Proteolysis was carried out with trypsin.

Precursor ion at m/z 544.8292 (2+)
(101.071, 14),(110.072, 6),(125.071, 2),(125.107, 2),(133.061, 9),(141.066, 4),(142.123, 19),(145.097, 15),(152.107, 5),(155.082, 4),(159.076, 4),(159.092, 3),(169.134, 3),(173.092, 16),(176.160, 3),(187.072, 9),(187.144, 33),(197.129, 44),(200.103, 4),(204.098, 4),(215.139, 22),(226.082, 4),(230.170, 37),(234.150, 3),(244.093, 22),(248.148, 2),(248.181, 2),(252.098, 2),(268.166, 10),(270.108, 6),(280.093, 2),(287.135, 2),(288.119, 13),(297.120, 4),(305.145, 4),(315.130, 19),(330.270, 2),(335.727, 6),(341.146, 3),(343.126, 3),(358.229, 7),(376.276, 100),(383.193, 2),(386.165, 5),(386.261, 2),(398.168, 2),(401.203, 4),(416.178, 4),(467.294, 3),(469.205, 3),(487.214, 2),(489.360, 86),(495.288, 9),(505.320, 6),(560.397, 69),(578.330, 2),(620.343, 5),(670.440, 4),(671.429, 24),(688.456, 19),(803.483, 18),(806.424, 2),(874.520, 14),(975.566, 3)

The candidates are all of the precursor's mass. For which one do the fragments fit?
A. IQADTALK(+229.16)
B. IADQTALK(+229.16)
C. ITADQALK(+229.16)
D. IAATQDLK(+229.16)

The peptide is ITADQALK(+229.16) (C).

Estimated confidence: 0.99
Marked peaks:
mz,ion
101.071,imm Q
145.097,int. TA-CO
155.082,int. TA-H2O
159.076,int. AD-CO
173.092,int. TA
187.072,int. AD
187.144,a2
197.129,b2-H2O
200.103,int. QA
215.139,b2
230.170,tag ion
244.093,int. DQ
268.166,b3-H2O
270.108,int. TAD-H2O
288.119,int. TAD
315.130,int. ADQ
376.276,y1
383.193,b4-H2O
386.165,int. ADQA
401.203,b4
416.178,int. TADQ
489.360,y2
560.397,y3
671.429,y4-NH3
688.456,y4
803.483,y5
874.520,y6
975.566,y7